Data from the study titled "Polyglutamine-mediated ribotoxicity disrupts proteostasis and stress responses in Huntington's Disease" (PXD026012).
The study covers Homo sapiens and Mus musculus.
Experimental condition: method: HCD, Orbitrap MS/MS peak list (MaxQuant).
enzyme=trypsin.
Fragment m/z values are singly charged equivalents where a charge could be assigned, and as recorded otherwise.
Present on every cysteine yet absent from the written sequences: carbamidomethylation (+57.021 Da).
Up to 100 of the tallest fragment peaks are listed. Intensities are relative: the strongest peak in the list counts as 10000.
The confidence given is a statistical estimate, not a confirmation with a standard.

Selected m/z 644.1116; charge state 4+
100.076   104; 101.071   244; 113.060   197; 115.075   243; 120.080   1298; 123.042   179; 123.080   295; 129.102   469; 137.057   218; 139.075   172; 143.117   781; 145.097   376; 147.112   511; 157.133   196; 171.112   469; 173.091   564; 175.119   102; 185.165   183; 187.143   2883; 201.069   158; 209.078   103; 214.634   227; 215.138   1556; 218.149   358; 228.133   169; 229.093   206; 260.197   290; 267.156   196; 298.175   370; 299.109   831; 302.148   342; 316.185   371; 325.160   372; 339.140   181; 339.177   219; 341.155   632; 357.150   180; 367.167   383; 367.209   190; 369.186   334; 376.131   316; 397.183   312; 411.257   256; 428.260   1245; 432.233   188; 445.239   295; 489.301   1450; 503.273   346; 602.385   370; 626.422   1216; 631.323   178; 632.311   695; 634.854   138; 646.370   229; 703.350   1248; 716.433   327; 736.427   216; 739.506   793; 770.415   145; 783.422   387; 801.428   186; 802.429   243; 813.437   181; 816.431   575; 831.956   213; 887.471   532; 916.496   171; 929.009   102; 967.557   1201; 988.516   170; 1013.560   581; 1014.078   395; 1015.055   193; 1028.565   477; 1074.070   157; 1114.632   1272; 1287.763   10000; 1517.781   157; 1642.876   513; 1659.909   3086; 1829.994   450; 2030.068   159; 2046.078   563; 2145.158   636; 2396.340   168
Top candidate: TLTLVDTGIGMTKADLINNLGTIAK, probability 65%; else TLTIVDTGIGMTKADLINNLGTIAK, probability 35%
These differ only by I and L, which have the same mass.
Assigned peaks (best match): 129.102 y_1-H2O | 147.112 y_1 | 187.143 a_2 | 215.138 b_2 | 218.149 y_2 | 228.133 int. GIG | 298.175 b_3-H2O | 316.185 b_3 | 411.257 b_4-H2O | 489.301 y_5 | 602.385 y_6 | 716.433 y_7 | 736.427 y_14++ | 783.422 b_8-H2O | 801.428 b_8 | 813.437 y_8-NH3 | 1517.781 b_15 | 1642.876 y_16-NH3 | 1659.909 y_16 | 1829.994 y_18 | 2046.078 y_20 | 2145.158 y_21